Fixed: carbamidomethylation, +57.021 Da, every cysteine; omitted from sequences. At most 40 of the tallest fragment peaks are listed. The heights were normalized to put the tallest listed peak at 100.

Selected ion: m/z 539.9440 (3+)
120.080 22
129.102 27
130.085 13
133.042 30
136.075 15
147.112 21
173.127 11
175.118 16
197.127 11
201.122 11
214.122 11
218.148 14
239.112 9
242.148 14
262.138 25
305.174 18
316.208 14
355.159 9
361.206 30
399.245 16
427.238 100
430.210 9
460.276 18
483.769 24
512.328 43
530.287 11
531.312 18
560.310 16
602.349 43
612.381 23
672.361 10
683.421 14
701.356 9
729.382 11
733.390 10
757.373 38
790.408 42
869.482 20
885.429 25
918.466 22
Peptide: RAAQLCGAGMAAVVDK - 0.99
Monoisotopic mass: 1616.8127 Da
Bonds covered: 11 of 15
Stretches of unproven order: R1-Q4, L5-C6
Labelled peaks: 427.238 -> b4, 602.349 -> y6, 790.408 -> y8, 757.373 -> b7, 361.206 -> y3, 133.042 -> C(cam) immonium, 129.102 -> y1-H2O, 262.138 -> y2, 885.429 -> b9, 918.466 -> y10, 147.112 -> y1, 531.312 -> y5, 460.276 -> y4, 399.245 -> a4, 242.148 -> QL internal, 130.085 -> y1-NH3, 729.382 -> a7, 214.122 -> b4^2, 733.390 -> y7

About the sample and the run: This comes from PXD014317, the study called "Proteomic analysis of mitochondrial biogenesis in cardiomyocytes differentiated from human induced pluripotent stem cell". The study covers Homo sapiens and Mus musculus. Digestion: trypsin. Instrument of acquisition: Q Exactive.